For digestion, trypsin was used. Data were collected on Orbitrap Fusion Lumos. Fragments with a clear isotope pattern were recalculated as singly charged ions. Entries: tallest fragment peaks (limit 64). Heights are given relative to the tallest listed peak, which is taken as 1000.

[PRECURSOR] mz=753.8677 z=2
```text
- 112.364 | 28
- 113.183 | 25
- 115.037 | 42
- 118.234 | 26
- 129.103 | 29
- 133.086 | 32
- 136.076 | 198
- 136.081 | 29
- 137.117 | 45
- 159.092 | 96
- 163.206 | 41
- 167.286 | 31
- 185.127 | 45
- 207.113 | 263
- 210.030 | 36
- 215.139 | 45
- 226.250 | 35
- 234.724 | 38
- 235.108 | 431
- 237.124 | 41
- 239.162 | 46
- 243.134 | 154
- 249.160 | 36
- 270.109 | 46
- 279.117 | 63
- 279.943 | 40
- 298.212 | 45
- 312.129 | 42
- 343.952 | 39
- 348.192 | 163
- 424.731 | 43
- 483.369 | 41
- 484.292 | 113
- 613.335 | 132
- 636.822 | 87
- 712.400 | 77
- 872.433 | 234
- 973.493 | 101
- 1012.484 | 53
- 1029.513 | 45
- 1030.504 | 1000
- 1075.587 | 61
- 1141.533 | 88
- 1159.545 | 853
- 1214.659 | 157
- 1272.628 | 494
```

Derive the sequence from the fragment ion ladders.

With a charge of 2+, the precursor at m/z 753.8677 amounts to 1505.721 Da as a neutral molecule.

y series (read from the C-terminus; start 19.018, water plus a proton):
y1 185.127: +166.109 = R(+10.01)
y2 298.212: +113.085 = L/I
y3 484.292: +186.080 = W
y4 613.335: +129.043 = E
y5 712.400: +99.065 = V
y6 872.433: +160.033 = C(+57.02)
y8 1030.504: +158.071 = a gap (could be A + S, or G + T, in either order)
y9 1159.545: +129.041 = E
y10 1272.628: +113.083 = L/I
Intact peptide (MH+) less the final y ion: 234.10 = a gap (could be A + Y, or F + S, or H + P, in either order)

b series from the N-terminal end, starting value H+ (1.007):
b2 235.108: +234.101 = a gap (could be A + Y, or F + S, or H + P, in either order)
b3 348.192: +113.084 = L/I

Result: [gap 234.101]LE[gap 158.071]C[Carbamidomethyl]VEWLR[Label:13C(6)15N(4)], incomplete where a mass is shown. I and L are not distinguished.

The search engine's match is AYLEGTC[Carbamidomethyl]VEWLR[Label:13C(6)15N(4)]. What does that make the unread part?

Gap 234.101 -> AY (234.100)
Gap 158.071 -> GT (158.069)
Calculated mass 1505.721 Da; observed 1505.721 Da.

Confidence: 0.99
Fragment assignments:
m/z 136.08: Y immonium
m/z 159.09: W immonium
m/z 185.13: y1
m/z 207.11: a2
m/z 215.14: int. LE-CO
m/z 235.11: b2
m/z 243.13: int. LE
m/z 298.21: y2
m/z 348.19: b3
m/z 484.29: y3
m/z 613.34: y4
m/z 636.82: y10²⁺
m/z 712.40: y5
m/z 872.43: y6
m/z 1012.48: y8-H2O
m/z 1030.50: y8
m/z 1141.53: y9-H2O
m/z 1159.55: y9
m/z 1272.63: y10